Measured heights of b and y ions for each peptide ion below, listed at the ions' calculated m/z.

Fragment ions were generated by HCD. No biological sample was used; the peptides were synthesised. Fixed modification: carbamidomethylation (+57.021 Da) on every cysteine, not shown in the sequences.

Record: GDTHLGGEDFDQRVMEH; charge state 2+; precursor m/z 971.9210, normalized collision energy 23
(156.077,20) = y1,
(285.119,8) = y2,
(411.162,16) = b4,
(416.160,5) = y3,
(515.217,4) = b10(2+),
(515.228,4) = y4,
(524.246,34) = b5,
(581.268,14) = b6,
(766.844,6) = y13(2+),
(767.332,7) = b8,
(799.388,31) = y6,
(829.865,6) = b15(2+),
(835.373,19) = y14(2+),
(882.359,11) = b9,
(885.897,100) = y15(2+),
(894.386,53) = b16(2+),
(1061.483,13) = y8,
(1144.454,25) = b11,
(1176.510,6) = y9,
(1419.596,26) = y12,
(1527.682,6) = b14,
(1532.680,6) = y13,
(1787.765,5) = b16

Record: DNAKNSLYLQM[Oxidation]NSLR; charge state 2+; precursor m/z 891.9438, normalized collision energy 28
(175.119,20) = y1,
(230.077,52) = b2,
(288.203,6) = y2,
(301.114,44) = b3,
(375.235,8) = y3,
(429.209,17) = b4,
(489.278,15) = y4,
(543.252,38) = b5,
(630.284,20) = b6,
(636.313,23) = y5,
(741.890,62) = y12(2+),
(743.368,23) = b7,
(764.372,49) = y6,
(777.409,38) = y13(2+),
(834.430,49) = y14(2+),
(877.456,68) = y7,
(906.432,14) = b8,
(1019.516,12) = b9,
(1040.519,89) = y8,
(1147.574,6) = b10,
(1153.603,34) = y9,
(1240.635,59) = y10,
(1354.678,100) = y11,
(1482.773,8) = y12,
(1608.769,2) = b14

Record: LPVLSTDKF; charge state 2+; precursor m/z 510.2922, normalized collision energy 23
(166.086,11) = y1,
(211.144,15) = b2,
(294.181,3) = y2,
(310.213,16) = b3,
(405.224,4) = y7(2+),
(409.208,1) = y3,
(423.297,9) = b4,
(427.753,3) = b8(2+),
(453.750,100) = y8(2+),
(597.288,20) = y5,
(611.376,1) = b6,
(710.372,22) = y6,
(726.403,7) = b7,
(809.440,24) = y7,
(854.498,7) = b8,
(906.493,15) = y8

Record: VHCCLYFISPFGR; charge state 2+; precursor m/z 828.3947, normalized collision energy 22
(237.135,80) = b2,
(397.165,17) = b3,
(476.262,25) = y4,
(557.196,7) = b4,
(563.294,54) = y5,
(670.280,20) = b5,
(676.378,16) = y6,
(710.331,10) = y11(2+),
(778.860,67) = y12(2+),
(823.446,30) = y7,
(833.343,27) = b6,
(980.412,17) = b7,
(986.509,26) = y8,
(1093.496,40) = b8,
(1099.594,11) = y9,
(1180.528,17) = b9,
(1259.624,28) = y10,
(1419.655,100) = y11

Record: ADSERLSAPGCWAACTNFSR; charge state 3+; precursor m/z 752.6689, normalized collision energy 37
(175.119,23) = y1,
(187.071,7) = b2,
(262.151,11) = y2,
(274.103,4) = b3,
(409.219,7) = y3,
(523.262,18) = y4,
(559.247,13) = b5,
(572.756,4) = b11(2+),
(624.310,33) = y5,
(672.331,4) = b6,
(759.363,21) = b7,
(784.341,56) = y6,
(830.400,70) = b8,
(855.378,100) = y7,
(926.415,82) = y8,
(927.430,36) = y16(2+),
(984.474,23) = b10,
(1035.468,3) = y18(2+),
(1112.494,21) = y9,
(1144.505,35) = b11,
(1329.546,6) = y11,
(1330.584,5) = b12

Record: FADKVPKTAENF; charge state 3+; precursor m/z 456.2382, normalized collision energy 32
(166.086,100) = y1,
(219.113,54) = b2,
(280.129,7) = y2,
(281.155,2) = b5(2+),
(329.682,1) = b6(2+),
(334.140,28) = b3,
(393.729,2) = b7(2+),
(444.253,6) = b8(2+),
(462.235,33) = b4,
(479.771,7) = b9(2+),
(544.293,17) = b10(2+),
(561.303,66) = b5,
(601.314,8) = b11(2+),
(610.320,1) = y11(2+),
(658.356,5) = b6,
(786.451,1) = b7,
(806.404,10) = y7,
(887.499,2) = b8,
(905.473,2) = y8

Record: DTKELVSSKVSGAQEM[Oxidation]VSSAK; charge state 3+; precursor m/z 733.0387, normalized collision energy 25
(147.113,26) = y1,
(217.082,12) = b2,
(218.150,9) = y2,
(305.182,16) = y3,
(345.177,20) = b3,
(392.214,20) = y4,
(474.219,51) = b4,
(491.282,13) = y5,
(544.303,51) = b10(2+),
(587.304,44) = b5,
(587.819,19) = b11(2+),
(605.293,16) = y12(2+),
(638.318,10) = y6,
(669.340,13) = y13(2+),
(686.372,67) = b6,
(712.856,24) = y14(2+),
(756.372,100) = y15(2+),
(767.360,26) = y7,
(773.404,13) = b7,
(780.399,10) = b15(2+),
(805.906,84) = y16(2+),
(862.448,94) = y17(2+),
(926.970,97) = y18(2+),
(966.456,13) = y9,
(988.531,18) = b9,
(991.017,20) = y19(2+),
(1023.478,30) = y10,
(1110.510,54) = y11,
(1209.578,20) = y12

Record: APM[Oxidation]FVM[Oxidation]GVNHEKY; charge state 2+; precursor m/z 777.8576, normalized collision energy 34
(169.097,62) = b2,
(182.081,7) = y1,
(310.176,100) = y2,
(316.133,50) = b3,
(395.198,31) = y6(2+),
(439.219,26) = y3,
(463.201,41) = b4,
(546.761,4) = y9(2+),
(558.752,3) = b10(2+),
(562.269,24) = b5,
(576.278,68) = y4,
(620.295,47) = y10(2+),
(690.321,49) = y5,
(693.813,5) = y11(2+),
(742.339,21) = y12(2+),
(789.389,10) = y6,
(846.410,64) = y7,
(865.395,6) = b8,
(979.438,6) = b9,
(993.446,56) = y8,
(1092.514,30) = y9,
(1239.583,32) = y10,
(1386.618,5) = y11

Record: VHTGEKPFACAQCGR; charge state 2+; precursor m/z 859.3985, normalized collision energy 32
(237.135,40) = b2,
(338.182,14) = b3,
(392.171,2) = y3,
(524.246,11) = b5,
(533.732,3) = y9(2+),
(591.267,3) = y5,
(597.779,5) = y10(2+),
(652.341,9) = b6,
(690.811,2) = y12(2+),
(741.335,20) = y13(2+),
(751.297,6) = y6,
(809.864,24) = y14(2+),
(822.335,6) = y7,
(969.403,6) = y8,
(1066.456,100) = y9,
(1194.551,19) = y10,
(1323.593,4) = y11,
(1380.615,23) = y12,
(1481.662,33) = y13

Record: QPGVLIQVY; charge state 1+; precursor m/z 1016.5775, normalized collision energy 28
(182.081,12) = y1,
(226.119,4) = b2,
(281.150,5) = y2,
(283.140,3) = b3,
(382.208,22) = b4,
(409.208,27) = y3,
(495.293,55) = b5,
(522.292,12) = y4,
(608.377,100) = b6,
(635.376,6) = y5,
(736.435,48) = b7,
(791.466,8) = y7,
(835.504,57) = b8,
(888.519,18) = y8

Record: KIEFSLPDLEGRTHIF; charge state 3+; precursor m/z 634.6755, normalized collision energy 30
(166.086,36) = y1,
(242.186,13) = b2,
(279.170,26) = y2,
(365.703,5) = y6(2+),
(371.229,9) = b3,
(408.237,6) = b7(2+),
(416.229,3) = y3,
(430.225,3) = y7(2+),
(486.767,28) = y8(2+),
(517.277,3) = y4,
(518.297,6) = b4,
(592.807,61) = y10(2+),
(605.329,11) = b5,
(649.349,12) = y11(2+),
(673.378,3) = y5,
(692.865,14) = y12(2+),
(693.375,6) = b12(2+),
(718.413,22) = b6,
(730.399,22) = y6,
(743.899,9) = b13(2+),
(766.399,25) = y13(2+),
(812.428,100) = b14(2+),
(830.920,49) = y14(2+),
(859.442,23) = y7,
(868.970,7) = b15(2+),
(887.462,22) = y15(2+),
(930.493,23) = b8,
(972.526,9) = y8,
(1043.577,3) = b9,
(1087.553,7) = y9,
(1184.606,41) = y10

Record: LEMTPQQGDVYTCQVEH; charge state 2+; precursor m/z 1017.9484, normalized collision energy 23
(156.077,6) = y1,
(243.134,11) = b2,
(285.119,4) = y2,
(374.174,7) = b3,
(384.188,3) = y3,
(475.222,17) = b4,
(512.246,2) = y4,
(572.275,1) = b5,
(672.277,5) = y5,
(700.333,2) = b6,
(732.315,1) = y12(2+),
(773.325,10) = y6,
(780.841,100) = y13(2+),
(828.392,6) = b7,
(831.365,22) = y14(2+),
(885.413,1) = b8,
(896.885,12) = y15(2+),
(936.388,12) = y7,
(961.406,1) = y16(2+),
(1000.440,5) = b9,
(1035.456,6) = y8,
(1099.509,5) = b10,
(1150.483,3) = y9,
(1207.505,14) = y10,
(1262.572,3) = b11,
(1335.563,5) = y11,
(1363.620,1) = b12,
(1463.622,1) = y12,
(1560.675,19) = y13,
(1661.722,2) = y14,
(1879.820,1) = b16

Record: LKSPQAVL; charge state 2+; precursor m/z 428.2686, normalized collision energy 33
(132.102,100) = y1,
(231.170,28) = y2,
(242.186,15) = b2,
(277.668,15) = b5(2+),
(313.187,10) = b6(2+),
(329.218,9) = b3,
(527.319,7) = y5,
(554.330,15) = b5,
(625.367,62) = b6,
(724.435,10) = b7,
(742.446,9) = y7